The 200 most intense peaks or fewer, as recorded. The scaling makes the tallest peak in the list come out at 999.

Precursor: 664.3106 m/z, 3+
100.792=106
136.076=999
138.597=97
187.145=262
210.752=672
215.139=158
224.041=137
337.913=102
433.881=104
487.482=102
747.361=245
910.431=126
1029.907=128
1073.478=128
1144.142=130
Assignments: 747.361 [y(7)], 910.431 [y(8)], 1073.478 [y(9)], 187.145 [internal TI-CO], 215.139 [internal TI], 136.076 [imm(Y)]
Possible identities: {"KNNEM(ox)SVVYYGDGETIR": "tentative, 60%"}
Precursor neutral mass: 1989.910 Da

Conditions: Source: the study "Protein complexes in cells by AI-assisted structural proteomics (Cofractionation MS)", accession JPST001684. The sample comes from Bacillus subtilis subsp. subtilis str. 168. Experimental condition: strain: 168. Enzyme: trypsin. MS instrument: Q Exactive.